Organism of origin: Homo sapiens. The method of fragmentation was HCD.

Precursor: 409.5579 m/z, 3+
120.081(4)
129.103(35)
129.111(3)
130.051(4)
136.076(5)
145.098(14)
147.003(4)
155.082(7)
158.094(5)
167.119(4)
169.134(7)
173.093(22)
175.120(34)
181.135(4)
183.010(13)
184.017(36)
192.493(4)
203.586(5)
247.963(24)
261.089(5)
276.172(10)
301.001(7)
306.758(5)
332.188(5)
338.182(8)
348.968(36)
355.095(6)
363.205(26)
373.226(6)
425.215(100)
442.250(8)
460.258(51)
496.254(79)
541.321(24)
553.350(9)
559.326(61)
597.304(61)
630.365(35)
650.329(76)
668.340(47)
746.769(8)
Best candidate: KFSPVATASYR
Probability correct: 99%
Modifications: none
Molecular formula: C56H87N15O16
Error: +5.2 ppm
Protein match: DNA-directed RNA polymerases I and III subunit RPAC1 (POLR1C, O15160)
Protein's organism: Homo sapiens
Residues whose order the peaks leave open: K1-F2
Explained peaks:
120.081: imm. F
136.076: imm. Y
145.098: internal-AT-CO
155.082: internal-AT-H2O
158.094: y_1-NH3
173.093: internal-AT
175.120: y_1
276.172: b_2
338.182: y_2
363.205: b_3
425.215: y_3
442.250: b_4-H2O
460.258: b_4
496.254: y_4
541.321: b_5-H2O
559.326: b_5
597.304: y_5
630.365: b_6
650.329: y_6-H2O
668.340: y_6